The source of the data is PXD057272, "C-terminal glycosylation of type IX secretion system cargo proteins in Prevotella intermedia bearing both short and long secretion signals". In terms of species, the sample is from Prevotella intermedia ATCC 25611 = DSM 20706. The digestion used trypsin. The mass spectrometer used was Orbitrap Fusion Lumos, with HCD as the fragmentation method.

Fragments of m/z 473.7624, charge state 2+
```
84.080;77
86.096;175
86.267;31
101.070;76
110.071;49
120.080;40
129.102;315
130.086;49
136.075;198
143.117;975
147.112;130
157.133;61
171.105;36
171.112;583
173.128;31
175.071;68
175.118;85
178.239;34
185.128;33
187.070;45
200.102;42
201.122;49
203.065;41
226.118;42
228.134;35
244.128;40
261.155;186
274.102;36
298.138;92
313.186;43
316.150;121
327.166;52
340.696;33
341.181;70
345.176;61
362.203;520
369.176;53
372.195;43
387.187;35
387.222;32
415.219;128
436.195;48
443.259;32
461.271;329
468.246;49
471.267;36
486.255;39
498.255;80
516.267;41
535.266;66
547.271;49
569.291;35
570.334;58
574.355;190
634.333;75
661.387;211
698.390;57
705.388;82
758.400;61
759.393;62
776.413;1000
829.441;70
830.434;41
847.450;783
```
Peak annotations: y1 147.112; y2 261.155; y3 362.203; y4 461.271; y5 574.355; y6 661.387; y7 776.413; y8 847.450; b2 171.112; b5 486.255; y1-H2O 129.102; y1-NH3 130.086; y2-NH3 244.128; y3-NH3 345.176; y4-H2O 443.259; y7-H2O 758.400; y7-NH3 759.393; y8-H2O 829.441; y8-H2O++ 415.219; b5-H2O 468.246; a2 143.117; int(SI-CO) 173.128; int(N(deam)S-CO) 175.071; int(AN(deam)) 187.070; int(SI) 201.122; int(N(deam)S) 203.065; int(AN(deam)S) 274.102; int(N(deam)SI-H2O) 298.138; int(N(deam)SI) 316.150; int(AN(deam)SI) 387.187; immonium K-NH3 84.080; immonium L/I 86.096
Best hit: VAN(deam)SIVTNK
Conf.: 99%
Modifications: deamidation on N3; Calculated monoisotopic mass: 945.5131 Da; Mass error: -3.0 ppm; Backbone bonds with an ion: 8 of 8; Precursor neutral mass: 945.510 Da; Order not shown by the fragments: none